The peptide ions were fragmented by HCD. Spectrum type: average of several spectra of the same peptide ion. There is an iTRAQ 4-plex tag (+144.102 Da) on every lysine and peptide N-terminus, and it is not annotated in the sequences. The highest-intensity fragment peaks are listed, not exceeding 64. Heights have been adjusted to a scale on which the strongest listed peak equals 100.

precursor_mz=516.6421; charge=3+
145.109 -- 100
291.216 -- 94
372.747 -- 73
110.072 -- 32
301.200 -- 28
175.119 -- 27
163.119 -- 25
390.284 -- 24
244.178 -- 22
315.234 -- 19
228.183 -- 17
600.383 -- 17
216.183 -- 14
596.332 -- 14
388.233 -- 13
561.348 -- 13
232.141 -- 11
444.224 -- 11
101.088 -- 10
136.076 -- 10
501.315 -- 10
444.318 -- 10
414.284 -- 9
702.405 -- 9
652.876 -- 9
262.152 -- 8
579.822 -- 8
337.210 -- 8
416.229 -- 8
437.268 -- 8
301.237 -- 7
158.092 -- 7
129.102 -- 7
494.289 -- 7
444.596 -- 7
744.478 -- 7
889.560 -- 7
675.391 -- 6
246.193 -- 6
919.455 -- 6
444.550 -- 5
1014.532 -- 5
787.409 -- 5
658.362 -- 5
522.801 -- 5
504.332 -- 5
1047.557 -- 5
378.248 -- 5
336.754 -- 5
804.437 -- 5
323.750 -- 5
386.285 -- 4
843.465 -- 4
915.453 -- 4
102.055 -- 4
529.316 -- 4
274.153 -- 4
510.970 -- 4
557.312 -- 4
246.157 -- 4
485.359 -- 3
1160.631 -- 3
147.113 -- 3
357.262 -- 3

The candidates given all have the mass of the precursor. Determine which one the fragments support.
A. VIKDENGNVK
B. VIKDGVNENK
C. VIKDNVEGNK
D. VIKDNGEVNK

Candidate A, VIKDENGNVK. For the b and y ions, the match counts are 17 for A, 10 for B, 10 for C and 12 for D.

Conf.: 0.99
Assigned peaks:
291.216: y1
390.284: y2
504.332: y3
561.348: y4
675.391: y5
804.437: y6
919.455: y7
596.332: y8++
652.876: y9++
244.178: b1
357.262: b2
315.234: b3++
372.747: b4++
437.268: b5++
494.289: b6++
522.801: b7++
579.822: b8++
658.362: y5-NH3
787.409: y6-NH3
216.183: a1
510.970: precursor-NH3+++
386.285: int. IK
388.233: int. KD
501.315: int. IKD
102.055: imm. E
145.109: tag ion